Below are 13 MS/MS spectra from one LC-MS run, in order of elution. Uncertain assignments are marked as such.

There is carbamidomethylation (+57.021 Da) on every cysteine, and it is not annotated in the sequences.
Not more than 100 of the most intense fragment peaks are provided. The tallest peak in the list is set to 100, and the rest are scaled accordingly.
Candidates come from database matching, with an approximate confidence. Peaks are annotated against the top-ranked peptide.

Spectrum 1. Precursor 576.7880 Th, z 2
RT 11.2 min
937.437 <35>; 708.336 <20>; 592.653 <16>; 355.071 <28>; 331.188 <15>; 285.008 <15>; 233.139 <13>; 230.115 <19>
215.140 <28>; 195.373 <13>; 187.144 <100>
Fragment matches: y7 at 708.336 | y9 at 937.437 | b2 at 215.140 | a2 at 187.144 | int(TQ) at 230.115
Candidate: TITQNSGTSSR selected as M+1, 0.60

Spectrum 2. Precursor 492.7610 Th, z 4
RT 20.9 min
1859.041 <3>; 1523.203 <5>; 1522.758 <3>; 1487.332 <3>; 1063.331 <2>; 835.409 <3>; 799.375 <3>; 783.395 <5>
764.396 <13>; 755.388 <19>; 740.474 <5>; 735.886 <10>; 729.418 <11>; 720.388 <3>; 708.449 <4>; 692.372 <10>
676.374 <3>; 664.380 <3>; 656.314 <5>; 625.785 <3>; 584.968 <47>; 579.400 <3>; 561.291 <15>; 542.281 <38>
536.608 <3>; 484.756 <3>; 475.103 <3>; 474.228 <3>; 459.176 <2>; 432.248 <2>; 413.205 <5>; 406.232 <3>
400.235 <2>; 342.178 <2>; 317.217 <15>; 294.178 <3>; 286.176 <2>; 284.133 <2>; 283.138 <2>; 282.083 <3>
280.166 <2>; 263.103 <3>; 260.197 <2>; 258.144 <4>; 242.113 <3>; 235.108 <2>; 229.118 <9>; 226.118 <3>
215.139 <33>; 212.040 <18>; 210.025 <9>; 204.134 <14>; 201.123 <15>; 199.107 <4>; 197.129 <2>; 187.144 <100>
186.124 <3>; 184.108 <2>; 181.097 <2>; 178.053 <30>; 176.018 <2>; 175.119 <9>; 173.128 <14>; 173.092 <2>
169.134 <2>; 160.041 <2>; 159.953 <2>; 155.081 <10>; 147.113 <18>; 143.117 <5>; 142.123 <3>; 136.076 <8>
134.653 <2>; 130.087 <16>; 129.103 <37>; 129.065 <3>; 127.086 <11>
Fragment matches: y1 at 147.113 | y2 at 204.134 | y3 at 317.217 | y4 at 432.248 | y7 at 729.418 | y13^2+ at 692.372 | y14^2+ at 735.886 | y15^2+ at 764.396 | y16^3+ at 542.281 | y17^3+ at 561.291 | y18^3+ at 584.968 | b2 at 215.139 | b3 at 286.176 | y1-H2O at 129.103 | y1-NH3 at 130.087 | y2-H2O at 186.124 | y15-H2O^2+ at 755.388 | b2-H2O at 197.129 | a2 at 187.144 | int(GP-CO) at 127.086 | int(AG) at 129.065 | int(GP) at 155.081 | int(TV-CO) at 173.128 | int(PT-H2O) at 181.097 | int(PT) at 199.107 | int(TV) at 201.123 | int(AGP) at 226.118 | int(DI) at 229.118 | int(PGS) at 242.113 | int(AGPG) at 283.138 | int(PTVD) at 413.205
Candidate: TLAGPGSSTSNHKPTVDIGK selected as M+1, 0.99
Monoisotopic mass: 1966.0120 Da; Source protein: Uncharacterized protein (DDB_G0268264, Q55GV2); Order not fixed by the main ion series: T1-L2, S8-K13, P14-V16

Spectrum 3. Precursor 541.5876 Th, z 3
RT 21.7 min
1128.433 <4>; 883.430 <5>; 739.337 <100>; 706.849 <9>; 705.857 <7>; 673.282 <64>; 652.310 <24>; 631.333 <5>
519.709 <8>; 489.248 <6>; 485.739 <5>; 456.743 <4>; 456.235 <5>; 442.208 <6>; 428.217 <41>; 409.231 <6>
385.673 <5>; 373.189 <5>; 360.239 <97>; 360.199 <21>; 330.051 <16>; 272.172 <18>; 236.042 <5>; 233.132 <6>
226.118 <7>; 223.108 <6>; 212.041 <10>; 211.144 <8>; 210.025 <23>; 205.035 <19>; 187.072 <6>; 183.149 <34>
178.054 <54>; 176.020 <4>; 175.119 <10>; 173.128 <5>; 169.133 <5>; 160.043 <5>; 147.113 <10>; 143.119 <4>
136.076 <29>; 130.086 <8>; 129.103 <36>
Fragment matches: y1 at 175.119 | y3 at 360.199 | y4 at 489.248 | y5 at 652.310 | y6 at 739.337 | b2 at 187.072 | b6 at 673.282 | b7^2+ at 385.673 | b8 at 883.430 | b8^2+ at 442.208 | Y immonium at 136.076
Candidate: ADDKENPISYEGQR selected as M+1, 0.99
Monoisotopic mass: 1620.7380 Da; Source protein: Protein disulfide-isomerase 2 (pdi2, Q54EN4); Order not fixed by the main ion series: A1-D2, D3-N6, G12-Q13

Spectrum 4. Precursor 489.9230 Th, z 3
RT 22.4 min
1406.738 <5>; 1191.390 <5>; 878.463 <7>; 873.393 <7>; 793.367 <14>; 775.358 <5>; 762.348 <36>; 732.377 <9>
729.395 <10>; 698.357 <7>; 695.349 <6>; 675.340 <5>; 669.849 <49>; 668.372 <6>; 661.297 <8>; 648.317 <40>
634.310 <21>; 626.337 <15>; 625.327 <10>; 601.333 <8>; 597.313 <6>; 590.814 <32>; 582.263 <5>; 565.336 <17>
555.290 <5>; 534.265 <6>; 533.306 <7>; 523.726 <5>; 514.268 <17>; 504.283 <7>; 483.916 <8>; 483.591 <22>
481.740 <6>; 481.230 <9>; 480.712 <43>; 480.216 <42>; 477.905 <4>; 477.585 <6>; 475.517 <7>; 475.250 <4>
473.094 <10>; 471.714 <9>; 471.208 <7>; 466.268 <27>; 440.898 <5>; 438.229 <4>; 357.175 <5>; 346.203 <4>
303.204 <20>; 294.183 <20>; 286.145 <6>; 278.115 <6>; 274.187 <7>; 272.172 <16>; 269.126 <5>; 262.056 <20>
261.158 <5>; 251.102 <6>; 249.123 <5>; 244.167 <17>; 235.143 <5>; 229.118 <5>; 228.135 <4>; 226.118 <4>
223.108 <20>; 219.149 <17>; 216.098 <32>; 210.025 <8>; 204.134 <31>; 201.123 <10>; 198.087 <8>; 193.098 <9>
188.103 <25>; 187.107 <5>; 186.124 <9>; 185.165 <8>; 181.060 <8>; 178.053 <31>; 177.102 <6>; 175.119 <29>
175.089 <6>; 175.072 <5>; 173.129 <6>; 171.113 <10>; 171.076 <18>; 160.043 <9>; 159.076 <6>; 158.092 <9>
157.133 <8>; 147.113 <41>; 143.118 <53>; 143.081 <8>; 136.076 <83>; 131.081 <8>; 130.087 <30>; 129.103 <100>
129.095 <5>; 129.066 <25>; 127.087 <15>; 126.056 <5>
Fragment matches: y1 at 147.113 | y2 at 204.134 | y3 at 303.204 | y4 at 466.268 | y5 at 565.336 | y10^2+ at 533.306 | y11^2+ at 590.814 | y12^2+ at 626.337 | y13^2+ at 669.849 | b2 at 129.066 | b3 at 216.098 | y1-H2O at 129.103 | y1-NH3 at 130.087 | y2-H2O at 186.124 | y2-NH3 at 187.107 | b3-H2O at 198.087 | b4-H2O at 269.126 | a3 at 188.103 | prec-H2O^3+ at 483.591 | prec-NH3^3+ at 483.916 | Y immonium at 136.076
Candidate: GASADGKDSIVYVGK selected as M+1, 0.99
Monoisotopic mass: 1465.7413 Da; Source protein: Cytosol aminopeptidase (lap, Q5V9F0); Order not fixed by the main ion series: G1-A2, G6-I10

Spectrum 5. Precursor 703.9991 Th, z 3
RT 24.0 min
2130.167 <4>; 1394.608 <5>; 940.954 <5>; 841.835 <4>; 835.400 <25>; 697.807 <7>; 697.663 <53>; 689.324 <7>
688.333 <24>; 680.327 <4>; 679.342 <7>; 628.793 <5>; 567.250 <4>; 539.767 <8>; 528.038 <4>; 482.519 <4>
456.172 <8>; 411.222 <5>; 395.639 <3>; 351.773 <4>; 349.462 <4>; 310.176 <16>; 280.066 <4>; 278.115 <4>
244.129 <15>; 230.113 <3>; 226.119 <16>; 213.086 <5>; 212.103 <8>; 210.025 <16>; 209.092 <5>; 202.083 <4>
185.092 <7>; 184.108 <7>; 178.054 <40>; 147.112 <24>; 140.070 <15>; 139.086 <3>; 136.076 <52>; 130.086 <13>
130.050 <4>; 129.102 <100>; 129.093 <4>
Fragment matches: y1 at 147.112 | y2 at 310.176 | y3 at 411.222 | y5 at 688.333 | y6 at 835.400 | y8^2+ at 539.767 | y11 at 1394.608 | y11^2+ at 697.807 | b2 at 230.113 | y1-H2O at 129.102 | y1-NH3 at 130.086 | b2-H2O at 212.103 | b2-NH3 at 213.086 | b4-H2O at 456.172 | b11-H2O^2+ at 628.793 | prec-H2O^3+ at 697.663 | int(SN) at 202.083 | int(DK) at 244.129 | int(YN) at 278.115 | Y immonium at 136.076
Candidate: QTEDKISNDDKFYNTYK selected as M+1, 0.99
Monoisotopic mass: 2107.9698 Da; Source protein: Uncharacterized protein DDB_G0290685 (DDB_G0290685, Q54G14); Order not fixed by the main ion series: Q1-T2, E3-I6, S7-D9, D10-K11, Y13-N14

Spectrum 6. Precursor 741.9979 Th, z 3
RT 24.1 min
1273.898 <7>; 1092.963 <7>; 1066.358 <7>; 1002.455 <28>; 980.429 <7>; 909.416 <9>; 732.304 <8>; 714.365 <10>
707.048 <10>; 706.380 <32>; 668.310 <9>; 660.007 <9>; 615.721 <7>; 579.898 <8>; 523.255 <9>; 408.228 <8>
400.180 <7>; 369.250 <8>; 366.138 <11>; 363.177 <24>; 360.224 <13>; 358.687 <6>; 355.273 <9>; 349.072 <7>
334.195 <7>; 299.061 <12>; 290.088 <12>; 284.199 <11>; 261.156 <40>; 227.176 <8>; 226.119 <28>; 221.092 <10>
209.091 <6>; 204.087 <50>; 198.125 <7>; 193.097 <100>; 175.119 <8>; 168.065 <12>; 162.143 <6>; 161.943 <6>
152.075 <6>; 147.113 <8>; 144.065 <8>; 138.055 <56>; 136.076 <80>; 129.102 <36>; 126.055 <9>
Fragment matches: y1 at 147.113 | y2 at 261.156 | y3 at 408.228 | y4 at 523.255 | y8 at 980.429 | b2 at 221.092 | y1-H2O at 129.102 | a2 at 193.097 | int(PQH) at 363.177 | Y immonium at 136.076
Candidate: GYPQHPQQGYSAEEQDFNK selected as M+1, 0.80

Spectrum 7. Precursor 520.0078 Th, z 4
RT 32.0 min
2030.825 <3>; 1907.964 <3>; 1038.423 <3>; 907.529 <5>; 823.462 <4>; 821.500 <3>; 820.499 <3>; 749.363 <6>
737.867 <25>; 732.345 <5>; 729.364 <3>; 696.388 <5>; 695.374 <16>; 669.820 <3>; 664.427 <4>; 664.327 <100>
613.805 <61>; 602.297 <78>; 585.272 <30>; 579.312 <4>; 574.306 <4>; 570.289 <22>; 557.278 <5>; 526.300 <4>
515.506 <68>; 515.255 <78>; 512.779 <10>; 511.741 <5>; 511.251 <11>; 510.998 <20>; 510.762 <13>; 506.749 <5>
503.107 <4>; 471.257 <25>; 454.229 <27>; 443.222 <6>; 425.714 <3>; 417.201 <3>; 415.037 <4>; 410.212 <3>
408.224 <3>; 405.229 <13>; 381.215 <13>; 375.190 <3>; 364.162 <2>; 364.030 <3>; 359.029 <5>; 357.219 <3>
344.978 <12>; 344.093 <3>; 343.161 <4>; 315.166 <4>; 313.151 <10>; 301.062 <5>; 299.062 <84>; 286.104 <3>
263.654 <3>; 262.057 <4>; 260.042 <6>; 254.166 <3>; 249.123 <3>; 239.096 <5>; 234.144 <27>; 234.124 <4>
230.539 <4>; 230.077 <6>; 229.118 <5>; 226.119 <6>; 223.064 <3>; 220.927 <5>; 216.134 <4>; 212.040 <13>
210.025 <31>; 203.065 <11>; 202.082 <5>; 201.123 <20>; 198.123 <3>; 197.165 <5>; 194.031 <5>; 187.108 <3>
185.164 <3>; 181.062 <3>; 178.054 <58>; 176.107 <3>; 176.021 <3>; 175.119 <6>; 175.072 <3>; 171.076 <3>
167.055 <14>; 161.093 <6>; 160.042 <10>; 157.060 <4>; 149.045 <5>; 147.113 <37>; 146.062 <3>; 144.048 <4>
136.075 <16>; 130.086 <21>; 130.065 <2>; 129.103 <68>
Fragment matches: y1 at 147.113 | y2 at 234.144 | y3 at 381.215 | y6 at 695.374 | y7 at 823.462 | y9^2+ at 512.779 | y10^2+ at 570.289 | y11^2+ at 613.805 | y12^2+ at 664.327 | y12^3+ at 443.222 | y13^2+ at 737.867 | b3 at 357.219 | b4 at 471.257 | b5 at 602.297 | b6 at 749.363 | b6^2+ at 375.190 | b7^2+ at 425.714 | y1-H2O at 129.103 | y1-NH3 at 130.086 | y2-H2O at 216.134 | b4-NH3 at 454.229 | b5-NH3 at 585.272 | b6-NH3 at 732.345 | b7-NH3^2+ at 417.201 | a5 at 574.306 | prec-H2O^4+ at 515.255 | prec-NH3^4+ at 515.506 | int(SD-CO) at 175.072 | int(LD-CO) at 201.123 | int(SN) at 202.082 | int(SD) at 203.065 | int(LD) at 229.118 | int(DN) at 230.077 | int(FT) at 249.123 | int(SNL) at 315.166 | int(LDN) at 343.161
Candidate: KLDNMFTSDSNKSNLFSK selected as M+1, 0.99
Monoisotopic mass: 2074.9994 Da; Source protein: Nuclear pore complex protein DDB_G0274915 (DDB_G0274915, Q555D2); Order not fixed by the main ion series: K1-D3, S10-N11, S13-L15

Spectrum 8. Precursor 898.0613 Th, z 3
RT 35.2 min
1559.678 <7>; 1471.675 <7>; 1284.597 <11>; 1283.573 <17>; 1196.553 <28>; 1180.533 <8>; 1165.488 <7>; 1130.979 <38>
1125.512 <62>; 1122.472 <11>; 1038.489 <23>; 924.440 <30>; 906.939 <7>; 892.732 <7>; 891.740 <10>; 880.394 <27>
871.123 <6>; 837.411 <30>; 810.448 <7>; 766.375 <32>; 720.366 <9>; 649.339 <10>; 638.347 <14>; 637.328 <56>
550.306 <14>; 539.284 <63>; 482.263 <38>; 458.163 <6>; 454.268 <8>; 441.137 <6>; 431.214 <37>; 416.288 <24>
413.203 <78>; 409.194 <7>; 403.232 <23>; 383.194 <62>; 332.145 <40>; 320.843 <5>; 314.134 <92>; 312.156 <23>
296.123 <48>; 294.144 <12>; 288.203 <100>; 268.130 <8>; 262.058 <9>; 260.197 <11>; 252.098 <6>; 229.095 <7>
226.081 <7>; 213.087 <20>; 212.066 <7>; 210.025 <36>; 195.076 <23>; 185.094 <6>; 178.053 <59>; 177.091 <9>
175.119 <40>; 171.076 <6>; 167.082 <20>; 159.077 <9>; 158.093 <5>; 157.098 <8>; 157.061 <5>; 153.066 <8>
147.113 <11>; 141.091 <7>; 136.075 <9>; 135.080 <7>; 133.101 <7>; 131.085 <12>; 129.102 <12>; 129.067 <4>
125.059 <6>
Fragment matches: y1 at 175.119 | y2 at 288.203 | y3 at 403.232 | y4 at 550.306 | y5 at 637.328 | y6 at 766.375 | y7 at 837.411 | y8 at 924.440 | y9 at 1038.489 | y10 at 1125.512 | y11 at 1196.553 | y12 at 1283.573 | y17^2+ at 880.394 | y1-NH3 at 158.093 | b2-H2O at 171.076
Candidate: STTVN[Deamidated]NNEASSSNTSASNSAESFDLR selected as M+1, 0.25; or STTVNN[Deamidated]NEASSSNTSASNSAESFDLR selected as M+1, 0.25; or STTVNNN[Deamidated]EASSSNTSASNSAESFDLR selected as M+1, 0.25; or STTVNNNEASSSNTSASNSAESFDLR selected as M+2, 0.05
The extra dalton could be deamidation or an isotope peak.

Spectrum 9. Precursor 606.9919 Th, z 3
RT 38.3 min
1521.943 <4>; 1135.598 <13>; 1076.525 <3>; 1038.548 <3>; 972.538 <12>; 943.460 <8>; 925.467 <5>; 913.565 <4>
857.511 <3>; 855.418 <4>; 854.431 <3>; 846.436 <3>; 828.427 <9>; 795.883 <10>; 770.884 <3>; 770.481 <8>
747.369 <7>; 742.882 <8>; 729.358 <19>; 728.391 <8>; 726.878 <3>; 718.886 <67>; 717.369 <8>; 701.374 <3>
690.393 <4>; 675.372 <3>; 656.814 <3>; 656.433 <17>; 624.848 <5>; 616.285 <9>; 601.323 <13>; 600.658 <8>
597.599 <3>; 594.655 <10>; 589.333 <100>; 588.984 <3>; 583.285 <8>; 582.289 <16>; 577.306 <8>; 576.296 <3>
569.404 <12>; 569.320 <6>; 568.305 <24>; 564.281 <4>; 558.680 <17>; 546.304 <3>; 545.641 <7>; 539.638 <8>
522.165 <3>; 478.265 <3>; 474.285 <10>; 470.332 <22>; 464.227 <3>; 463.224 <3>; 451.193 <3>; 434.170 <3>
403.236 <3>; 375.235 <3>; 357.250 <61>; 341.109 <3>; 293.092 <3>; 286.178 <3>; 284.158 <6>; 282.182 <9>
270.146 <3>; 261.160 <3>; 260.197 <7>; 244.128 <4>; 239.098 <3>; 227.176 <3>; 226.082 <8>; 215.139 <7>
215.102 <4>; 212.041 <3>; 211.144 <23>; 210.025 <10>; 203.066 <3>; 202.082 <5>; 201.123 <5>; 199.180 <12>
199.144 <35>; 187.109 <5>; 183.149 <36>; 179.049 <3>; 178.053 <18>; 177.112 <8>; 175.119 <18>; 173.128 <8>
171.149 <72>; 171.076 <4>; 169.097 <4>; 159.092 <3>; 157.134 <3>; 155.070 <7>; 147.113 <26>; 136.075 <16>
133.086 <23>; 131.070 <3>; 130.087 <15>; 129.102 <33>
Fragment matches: y1 at 147.113 | y2 at 260.197 | y3 at 357.250 | y4 at 470.332 | y5 at 569.404 | y6 at 656.433 | y7 at 770.481 | y8 at 857.511 | y9 at 972.538 | b6 at 747.369 | b7 at 846.436 | y1-H2O at 129.102 | y1-NH3 at 130.087 | y11-NH3^2+ at 601.323 | b2-H2O at 226.082 | b3-H2O at 341.109 | b5-H2O at 582.289 | b6-H2O at 729.358 | b7-H2O at 828.427 | b8-H2O at 943.460 | b11-H2O^2+ at 616.285 | b14-H2O^2+ at 770.884 | prec-H2O^3+ at 600.658
Candidate: ENDKIFVDSNSVLPIK selected as M+1, 0.99
Monoisotopic mass: 1816.9571 Da; Source protein: Probable H/ACA ribonucleoprotein complex subunit 1 (gar1, Q54XE6); Order not fixed by the main ion series: E1-F6

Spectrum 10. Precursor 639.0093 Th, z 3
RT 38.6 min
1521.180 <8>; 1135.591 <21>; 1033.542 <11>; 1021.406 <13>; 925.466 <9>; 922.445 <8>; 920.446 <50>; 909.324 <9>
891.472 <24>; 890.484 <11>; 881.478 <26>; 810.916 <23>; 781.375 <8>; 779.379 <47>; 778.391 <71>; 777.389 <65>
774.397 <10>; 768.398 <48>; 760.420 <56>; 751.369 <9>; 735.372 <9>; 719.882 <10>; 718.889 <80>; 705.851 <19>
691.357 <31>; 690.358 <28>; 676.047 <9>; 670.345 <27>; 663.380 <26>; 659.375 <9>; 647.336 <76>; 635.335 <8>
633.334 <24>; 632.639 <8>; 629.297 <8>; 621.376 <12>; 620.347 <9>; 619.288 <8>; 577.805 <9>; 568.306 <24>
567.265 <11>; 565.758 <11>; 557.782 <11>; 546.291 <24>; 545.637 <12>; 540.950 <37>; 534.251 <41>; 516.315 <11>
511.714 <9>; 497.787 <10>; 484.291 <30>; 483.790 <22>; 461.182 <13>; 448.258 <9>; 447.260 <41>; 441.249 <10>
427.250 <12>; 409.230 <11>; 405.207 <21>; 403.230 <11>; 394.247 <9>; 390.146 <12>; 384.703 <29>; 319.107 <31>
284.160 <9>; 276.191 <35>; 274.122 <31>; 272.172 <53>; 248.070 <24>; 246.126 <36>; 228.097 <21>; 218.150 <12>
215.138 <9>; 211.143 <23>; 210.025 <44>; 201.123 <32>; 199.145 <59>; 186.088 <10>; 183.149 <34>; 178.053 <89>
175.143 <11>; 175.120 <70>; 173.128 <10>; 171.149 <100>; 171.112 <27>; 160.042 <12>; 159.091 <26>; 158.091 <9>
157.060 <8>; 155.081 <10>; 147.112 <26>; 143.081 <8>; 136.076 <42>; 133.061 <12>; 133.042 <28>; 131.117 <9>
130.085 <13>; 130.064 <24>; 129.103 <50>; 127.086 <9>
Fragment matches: y1 at 175.120 | y3 at 405.207 | y4 at 534.251 | y5 at 647.336 | y6 at 760.420 | y7 at 920.446 | y8 at 1033.542 | b2 at 155.081 | b7 at 768.398 | b7^2+ at 384.703 | b8 at 881.478 | b8^2+ at 441.249 | b9^2+ at 497.787 | b10^2+ at 577.805 | y1-NH3 at 158.091 | b7-NH3 at 751.369 | a2 at 127.086 | C(cam) immonium at 133.042
Candidate: GPVRKDDILCLLETER selected as M+1, 0.99
Monoisotopic mass: 1913.0040 Da; Source protein: Small ribosomal subunit protein eS28 (rps28, Q54MZ5); Order not fixed by the main ion series: G1-P2, V3-D7, T14-E15

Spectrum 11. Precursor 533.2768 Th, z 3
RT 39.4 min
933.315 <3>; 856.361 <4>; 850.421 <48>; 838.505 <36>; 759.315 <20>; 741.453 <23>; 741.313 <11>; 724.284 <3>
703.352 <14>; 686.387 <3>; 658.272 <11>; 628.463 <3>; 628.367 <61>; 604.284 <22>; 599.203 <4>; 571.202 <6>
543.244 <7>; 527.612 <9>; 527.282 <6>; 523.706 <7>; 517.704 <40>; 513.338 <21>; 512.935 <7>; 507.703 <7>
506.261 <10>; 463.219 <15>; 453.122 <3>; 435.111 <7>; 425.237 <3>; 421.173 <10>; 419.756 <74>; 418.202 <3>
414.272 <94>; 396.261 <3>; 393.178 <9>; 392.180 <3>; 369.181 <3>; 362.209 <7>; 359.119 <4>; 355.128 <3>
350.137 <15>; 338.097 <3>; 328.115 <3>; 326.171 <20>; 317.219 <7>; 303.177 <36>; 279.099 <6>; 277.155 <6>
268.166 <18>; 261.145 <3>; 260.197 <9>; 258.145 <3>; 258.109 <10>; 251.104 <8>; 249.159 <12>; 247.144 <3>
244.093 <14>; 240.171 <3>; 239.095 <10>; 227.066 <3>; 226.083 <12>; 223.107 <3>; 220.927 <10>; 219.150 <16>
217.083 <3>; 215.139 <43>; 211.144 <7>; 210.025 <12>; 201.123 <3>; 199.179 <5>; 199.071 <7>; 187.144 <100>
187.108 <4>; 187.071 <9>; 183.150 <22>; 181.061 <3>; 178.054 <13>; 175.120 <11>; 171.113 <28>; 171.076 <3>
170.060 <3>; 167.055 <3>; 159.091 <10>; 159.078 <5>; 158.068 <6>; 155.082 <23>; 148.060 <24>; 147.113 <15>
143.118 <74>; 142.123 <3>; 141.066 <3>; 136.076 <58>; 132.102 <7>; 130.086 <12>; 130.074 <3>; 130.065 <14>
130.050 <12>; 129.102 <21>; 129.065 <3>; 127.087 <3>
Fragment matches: y1 at 147.113 | y2 at 260.197 | y3 at 317.219 | y4 at 414.272 | y5 at 513.338 | y6 at 628.367 | y7 at 741.453 | y8 at 838.505 | y8^2+ at 419.756 | b2 at 171.113 | b5 at 543.244 | b6 at 658.272 | b7 at 759.315 | y1-H2O at 129.102 | y1-NH3 at 130.086 | y4-H2O at 396.261 | b7-H2O at 741.313 | a2 at 143.118 | int(PGL) at 268.166 | int(PLD) at 326.171 | int(NED) at 359.119 | int(PLDV) at 425.237
Candidate: GLENEDTPLDVPGLK selected as M+1, 0.99
Monoisotopic mass: 1595.8043 Da; Source protein: Nuclear pore complex protein DDB_G0274915 (DDB_G0274915, Q555D2); Order not fixed by the main ion series: G1-L2, E3-E5

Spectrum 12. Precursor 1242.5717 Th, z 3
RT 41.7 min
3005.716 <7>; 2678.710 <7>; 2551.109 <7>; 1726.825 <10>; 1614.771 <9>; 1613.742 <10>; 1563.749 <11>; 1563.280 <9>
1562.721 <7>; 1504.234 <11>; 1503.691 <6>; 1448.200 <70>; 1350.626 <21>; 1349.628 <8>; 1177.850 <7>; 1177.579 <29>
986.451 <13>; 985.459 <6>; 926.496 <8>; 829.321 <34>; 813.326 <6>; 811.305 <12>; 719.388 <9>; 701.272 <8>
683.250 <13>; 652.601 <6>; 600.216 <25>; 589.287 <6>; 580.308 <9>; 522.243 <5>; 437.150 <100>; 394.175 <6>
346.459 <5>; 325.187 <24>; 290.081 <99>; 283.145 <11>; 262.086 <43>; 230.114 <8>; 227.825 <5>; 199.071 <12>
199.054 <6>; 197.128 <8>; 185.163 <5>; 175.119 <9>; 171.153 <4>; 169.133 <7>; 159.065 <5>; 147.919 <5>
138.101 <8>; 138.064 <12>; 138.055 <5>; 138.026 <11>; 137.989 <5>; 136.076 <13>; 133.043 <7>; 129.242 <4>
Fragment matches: y1 at 175.119 | y7 at 719.388 | y11 at 1177.579 | y11^2+ at 589.287 | y13 at 1349.628 | y15 at 1613.742 | y16 at 1726.825 | y19^2+ at 985.459 | y28^2+ at 1448.200 | b2 at 290.081 | b3 at 437.150 | b4 at 600.216 | b5 at 701.272 | b6 at 829.321 | b5-H2O at 683.250 | b6-H2O at 811.305 | a1 at 133.043 | a2 at 262.086 | int(PV-CO) at 169.133 | int(PV) at 197.128 | int(TQ) at 230.114 | int(QPV) at 325.187 | Y immonium at 136.076 | y13 13C at 1350.626
Candidate: CEFYTQPVQSSVTQVGADIYTGDNCALNTGSGKR selected as M+2, 0.90
Monoisotopic mass: 3722.6941 Da; Order not fixed by the main ion series: C1-E2, P7-V15, G16-D18, Y20-T21, G22-D23, N24-L27, N28-K33

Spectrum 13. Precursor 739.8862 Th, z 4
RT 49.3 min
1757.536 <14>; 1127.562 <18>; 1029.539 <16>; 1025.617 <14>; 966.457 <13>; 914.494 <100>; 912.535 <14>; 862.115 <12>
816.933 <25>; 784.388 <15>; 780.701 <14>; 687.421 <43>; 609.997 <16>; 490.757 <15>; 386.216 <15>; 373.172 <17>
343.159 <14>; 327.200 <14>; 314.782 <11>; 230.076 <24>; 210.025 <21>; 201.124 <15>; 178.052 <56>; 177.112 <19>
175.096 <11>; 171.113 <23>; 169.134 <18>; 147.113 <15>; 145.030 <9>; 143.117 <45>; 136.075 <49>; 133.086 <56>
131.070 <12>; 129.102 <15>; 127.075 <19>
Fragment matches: y1 at 147.113 | y17^2+ at 914.494 | y17^3+ at 609.997 | y19^2+ at 1029.539 | b2 at 171.113 | b4 at 373.172 | b8 at 784.388 | b11 at 1127.562 | y1-H2O at 129.102 | a2 at 143.117
Candidate: VASDPLSNITEPVGLNLIDHVVSNHADK selected as M+2, 0.60

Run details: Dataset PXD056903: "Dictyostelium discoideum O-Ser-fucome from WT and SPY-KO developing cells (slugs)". Organism: Dictyostelium discoideum. O-fucosylated proteins of Dictyostelium discoideum slugs were captured by immunoprecipitation with anti-O-Ser-fucose antibodies. Wild-type AX3 was compared with a spy knockout lacking the O-fucosyltransferase, using three biological replicates with three technical replicates each. Experimental condition: strain: AX3; genotype: wild type; treatment: immunoprecipitation with anti-O-Ser-fucose antibody; extract: anti-FOS immunoprecipitate. Enzyme: trypsin. Setup: Q Exactive Plus, HCD.